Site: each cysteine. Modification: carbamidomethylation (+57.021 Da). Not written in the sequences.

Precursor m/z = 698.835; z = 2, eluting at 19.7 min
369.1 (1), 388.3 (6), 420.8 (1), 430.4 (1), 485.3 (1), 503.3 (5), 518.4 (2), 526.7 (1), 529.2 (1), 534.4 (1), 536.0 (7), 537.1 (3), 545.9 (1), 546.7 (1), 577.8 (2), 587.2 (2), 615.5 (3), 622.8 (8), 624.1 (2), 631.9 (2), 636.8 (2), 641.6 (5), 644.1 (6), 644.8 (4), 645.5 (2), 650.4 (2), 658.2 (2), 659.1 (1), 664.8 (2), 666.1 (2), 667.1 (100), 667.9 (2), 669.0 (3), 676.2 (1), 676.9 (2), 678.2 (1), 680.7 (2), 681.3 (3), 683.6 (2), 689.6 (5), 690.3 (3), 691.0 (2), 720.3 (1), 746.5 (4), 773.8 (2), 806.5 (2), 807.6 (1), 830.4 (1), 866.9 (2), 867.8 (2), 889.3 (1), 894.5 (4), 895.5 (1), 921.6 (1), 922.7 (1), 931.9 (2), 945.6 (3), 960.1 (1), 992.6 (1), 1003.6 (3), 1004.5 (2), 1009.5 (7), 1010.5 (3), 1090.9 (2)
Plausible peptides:
  TFM[Oxidation]NLRDDVNR: very likely
Calculated mass: 1395.6565 Da
Cleavages seen: 2 of 10
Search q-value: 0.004
Residues whose order the peaks leave open: T1-D7, V9-R11
Fragment annotation: b8 = 1009.5 | y3 = 388.3 | y4 = 503.3 | b7 = 894.5 | b8 isotope = 1010.5 | b7 isotope = 895.5

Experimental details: The sample analysed here came from Staphylococcus aureus. Conditions of this sample: genotype: wild type; treatment: albumin bait; extract: albumin pull-down. The protein sample was treated with trypsin for digestion. Instrument: LTQ Orbitrap Elite (fragmentation by CID). Expect fragment mass errors of up to 0.5 m/z.